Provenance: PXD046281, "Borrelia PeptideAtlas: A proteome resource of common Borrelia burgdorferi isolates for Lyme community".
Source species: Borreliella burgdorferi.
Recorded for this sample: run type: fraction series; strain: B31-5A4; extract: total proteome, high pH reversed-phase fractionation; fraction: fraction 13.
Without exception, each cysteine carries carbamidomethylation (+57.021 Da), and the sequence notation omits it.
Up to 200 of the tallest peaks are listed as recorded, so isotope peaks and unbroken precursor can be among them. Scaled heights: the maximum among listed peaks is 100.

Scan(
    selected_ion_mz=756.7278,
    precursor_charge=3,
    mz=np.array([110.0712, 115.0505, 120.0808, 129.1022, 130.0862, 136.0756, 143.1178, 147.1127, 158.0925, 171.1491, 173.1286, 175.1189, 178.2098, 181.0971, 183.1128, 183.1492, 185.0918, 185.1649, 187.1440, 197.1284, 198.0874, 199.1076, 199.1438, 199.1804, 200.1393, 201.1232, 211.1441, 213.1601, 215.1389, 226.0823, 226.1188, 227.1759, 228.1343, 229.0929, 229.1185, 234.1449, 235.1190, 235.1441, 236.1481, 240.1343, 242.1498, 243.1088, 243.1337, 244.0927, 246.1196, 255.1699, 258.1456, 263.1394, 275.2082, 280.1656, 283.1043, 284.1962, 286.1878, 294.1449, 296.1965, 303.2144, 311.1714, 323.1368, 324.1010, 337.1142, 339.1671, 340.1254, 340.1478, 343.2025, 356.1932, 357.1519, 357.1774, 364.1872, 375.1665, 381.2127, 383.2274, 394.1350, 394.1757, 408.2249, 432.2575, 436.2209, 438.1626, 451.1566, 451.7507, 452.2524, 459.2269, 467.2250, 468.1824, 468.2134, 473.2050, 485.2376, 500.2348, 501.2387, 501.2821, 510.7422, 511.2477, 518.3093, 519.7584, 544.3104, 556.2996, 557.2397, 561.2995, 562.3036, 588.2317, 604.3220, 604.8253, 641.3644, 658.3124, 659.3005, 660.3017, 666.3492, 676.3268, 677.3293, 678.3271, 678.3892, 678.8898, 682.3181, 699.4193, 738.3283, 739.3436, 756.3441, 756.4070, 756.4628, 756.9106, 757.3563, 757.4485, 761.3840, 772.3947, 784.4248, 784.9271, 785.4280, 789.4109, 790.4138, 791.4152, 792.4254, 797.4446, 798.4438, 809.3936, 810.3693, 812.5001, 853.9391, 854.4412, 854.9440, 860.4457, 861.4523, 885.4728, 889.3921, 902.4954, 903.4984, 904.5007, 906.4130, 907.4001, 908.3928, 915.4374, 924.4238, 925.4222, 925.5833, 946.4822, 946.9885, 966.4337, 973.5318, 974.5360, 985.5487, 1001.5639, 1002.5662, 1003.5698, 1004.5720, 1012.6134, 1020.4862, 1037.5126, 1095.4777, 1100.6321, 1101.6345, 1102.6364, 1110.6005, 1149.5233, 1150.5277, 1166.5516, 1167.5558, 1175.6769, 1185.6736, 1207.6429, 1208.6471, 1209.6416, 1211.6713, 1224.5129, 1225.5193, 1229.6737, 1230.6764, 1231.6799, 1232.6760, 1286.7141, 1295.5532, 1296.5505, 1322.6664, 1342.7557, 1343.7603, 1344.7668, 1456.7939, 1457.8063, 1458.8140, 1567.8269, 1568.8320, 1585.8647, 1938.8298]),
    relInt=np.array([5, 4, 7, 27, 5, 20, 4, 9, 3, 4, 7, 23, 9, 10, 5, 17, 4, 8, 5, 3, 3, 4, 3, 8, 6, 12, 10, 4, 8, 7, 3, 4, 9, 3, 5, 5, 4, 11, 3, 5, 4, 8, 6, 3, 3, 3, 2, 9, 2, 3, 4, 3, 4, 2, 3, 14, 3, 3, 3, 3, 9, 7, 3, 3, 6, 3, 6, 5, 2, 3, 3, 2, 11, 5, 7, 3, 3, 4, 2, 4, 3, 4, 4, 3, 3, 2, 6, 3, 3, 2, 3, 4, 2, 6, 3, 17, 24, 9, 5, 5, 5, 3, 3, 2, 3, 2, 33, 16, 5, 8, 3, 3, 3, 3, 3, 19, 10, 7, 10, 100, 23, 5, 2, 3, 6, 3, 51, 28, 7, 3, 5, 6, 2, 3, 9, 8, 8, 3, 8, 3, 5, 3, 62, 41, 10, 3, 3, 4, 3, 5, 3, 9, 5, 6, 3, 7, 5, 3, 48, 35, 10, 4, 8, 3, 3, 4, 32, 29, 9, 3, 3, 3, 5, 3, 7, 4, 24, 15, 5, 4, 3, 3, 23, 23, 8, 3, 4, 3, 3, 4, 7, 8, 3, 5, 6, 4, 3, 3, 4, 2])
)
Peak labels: 175.12 = y1 +R; 303.21 = y2 +K; 432.26 = y3 +E; 561.30 = y4 +E; 676.33 = y5 +D; 789.41 = y6 +I; 902.50 = y7 +L; 451.75 = y7^2+; 1001.56 = y8 +V; 501.28 = y8^2+; 1100.63 = y9 +V; 1229.67 = y10 +E; 1342.76 = y11 +L; 1456.79 = y12 +N; 158.09 = y1-NH3; 286.19 = y2-NH3; 658.31 = y5-H2O; 659.30 = y5-NH3; 885.47 = y7-NH3; 1211.67 = y10-H2O; 1567.83 = y13-NH3; 784.42 = y13-NH3^2+; 339.17 = int NLE-H2O; 343.20 = int QTI; 356.19 = int IQN; 357.18 = int NLE; 485.24 = int QNLE; 562.30 = y4 iso1; 677.33 = y5 iso1; 678.33 = y5 iso2; 784.93 = y13-NH3^2+ iso1; 785.43 = y13-NH3^2+ iso2; 790.41 = y6 iso1; 791.42 = y6 iso2; 792.43 = y6 iso3; 903.50 = y7 iso1; 904.50 = y7 iso2; 1002.57 = y8 iso1; 1003.57 = y8 iso2; 1004.57 = y8 iso3; 1101.63 = y9 iso1; 1102.64 = y9 iso2; 1230.68 = y10 iso1; 1231.68 = y10 iso2; 1232.68 = y10 iso3; 1343.76 = y11 iso1; 1344.77 = y11 iso2; 1457.81 = y12 iso1; 1458.81 = y12 iso2; 1568.83 = y13-NH3 iso1
Best hit: [Acetyl]-GNQQTIQNLEVVLIDEEKR
Estimated confidence: 90%
Close rivals: -
Chemical formula: C96H162N28O35; Stretches of unproven order: G1-Q7